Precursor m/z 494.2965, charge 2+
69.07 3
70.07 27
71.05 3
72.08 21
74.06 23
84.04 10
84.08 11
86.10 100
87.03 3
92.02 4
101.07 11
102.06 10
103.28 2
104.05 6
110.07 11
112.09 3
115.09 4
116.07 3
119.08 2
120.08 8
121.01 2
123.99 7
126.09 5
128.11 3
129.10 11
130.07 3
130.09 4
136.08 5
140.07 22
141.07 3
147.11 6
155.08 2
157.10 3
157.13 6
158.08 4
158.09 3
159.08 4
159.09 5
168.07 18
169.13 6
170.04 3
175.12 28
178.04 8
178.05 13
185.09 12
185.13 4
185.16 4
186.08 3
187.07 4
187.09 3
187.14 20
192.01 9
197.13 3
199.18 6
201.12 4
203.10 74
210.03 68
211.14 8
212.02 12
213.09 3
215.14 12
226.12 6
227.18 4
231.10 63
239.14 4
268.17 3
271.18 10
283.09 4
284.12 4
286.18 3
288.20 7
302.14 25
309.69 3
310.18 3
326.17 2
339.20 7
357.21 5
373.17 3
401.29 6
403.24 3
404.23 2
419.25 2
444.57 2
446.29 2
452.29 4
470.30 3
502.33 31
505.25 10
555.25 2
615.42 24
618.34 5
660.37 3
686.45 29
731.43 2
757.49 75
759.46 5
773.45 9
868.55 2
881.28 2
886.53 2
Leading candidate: TEAAITILR - 99%
Molecular formula: C43H78N12O14; Theoretical neutral mass: 986.5760 Da; Mass error: +2.4 ppm; Bonds covered: 8 of 8; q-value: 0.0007; Protein: T-complex protein 1 subunit alpha (Tcp1, P11983); Location: 518-526; Peptide ends: one end was not made by the enzyme
Fragment assignments: {"74.06": "a1", "84.04": "Imm-E-H2O", "86.10": "Imm-L/I", "102.06": "Imm-E", "112.09": "Imm-R-NH3", "157.13": "int(AI-CO)", "158.09": "y1-NH3", "175.12": "y1", "185.13": "int(AI)", "187.14": "int(IT-CO)", "197.13": "int(IT-H2O)", "199.18": "int(IL-CO)", "203.10": "a2", "213.09": "b2-H2O", "215.14": "int(IT)", "227.18": "int(IL)", "231.10": "b2", "268.17": "int(AIT-H2O)", "271.18": "y2-NH3", "284.12": "b3-H2O", "286.18": "int(AIT)", "288.20": "y2", "302.14": "b3", "357.21": "int(AAIT)", "373.17": "b4", "401.29": "y3", "502.33": "y4", "615.42": "y5", "686.45": "y6", "757.49": "y7", "886.53": "y8"}

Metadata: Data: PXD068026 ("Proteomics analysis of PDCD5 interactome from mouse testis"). The sample was prepared from Mus musculus. The sample: material: testis; genotype: wild type; extract: PDCD5 immunoprecipitate. enzyme=trypsin. MS/MS acquired on Q Exactive Plus. Charge deconvolution was applied to those fragments whose charge was readable.